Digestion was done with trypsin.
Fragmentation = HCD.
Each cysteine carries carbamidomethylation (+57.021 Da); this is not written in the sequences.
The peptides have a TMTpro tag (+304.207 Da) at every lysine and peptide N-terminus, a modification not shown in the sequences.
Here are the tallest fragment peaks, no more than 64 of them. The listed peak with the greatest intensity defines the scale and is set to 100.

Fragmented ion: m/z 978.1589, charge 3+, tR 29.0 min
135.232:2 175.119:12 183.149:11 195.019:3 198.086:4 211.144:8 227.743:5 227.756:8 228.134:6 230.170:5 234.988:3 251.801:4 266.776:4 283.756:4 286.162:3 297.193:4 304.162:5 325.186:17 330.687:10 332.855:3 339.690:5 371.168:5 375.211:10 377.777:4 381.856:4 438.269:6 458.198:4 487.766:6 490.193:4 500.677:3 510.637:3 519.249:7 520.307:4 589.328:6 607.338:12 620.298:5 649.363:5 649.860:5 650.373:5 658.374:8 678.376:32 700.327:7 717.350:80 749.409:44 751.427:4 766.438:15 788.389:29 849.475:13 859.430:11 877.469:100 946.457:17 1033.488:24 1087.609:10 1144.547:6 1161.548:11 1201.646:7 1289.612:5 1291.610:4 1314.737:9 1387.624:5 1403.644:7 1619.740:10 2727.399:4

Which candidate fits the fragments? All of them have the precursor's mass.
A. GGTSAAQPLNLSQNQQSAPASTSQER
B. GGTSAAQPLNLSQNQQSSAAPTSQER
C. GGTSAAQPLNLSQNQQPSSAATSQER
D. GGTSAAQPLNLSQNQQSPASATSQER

B, i.e. GGTSAAQPLNLSQNQQSSAAPTSQER.

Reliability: 99%
Ion assignments:
| m/z | ion |
|---|---|
| 877.469 | b7 |
| 717.350 | y6 |
| 749.409 | b6 |
| 678.376 | b5 |
| 788.389 | y7 |
| 1033.488 | y10 |
| 946.457 | y9 |
| 325.186 | internal PLN |
| 849.475 | a7 |
| 607.338 | b4 |
| 175.119 | y1 |
| 1161.548 | y11 |
| 859.430 | y8 |
| 183.149 | internal PL-28 |
| 1087.609 | b9 |
| 1314.737 | b11 |
| 211.144 | internal PL |
| 700.327 | y6-17 |
| 519.249 | y4 |
| 1201.646 | b10 |
| 1403.644 | y13 |
| 438.269 | internal PLNL |
| 228.134 | internal LN |
| 589.328 | b4-18 |
| 1289.612 | y12 |
| 304.162 | y2 |
| 620.298 | y5 |
| 371.168 | internal QNQ |
| 520.307 | b3 |
| 458.198 | internal SQNQ |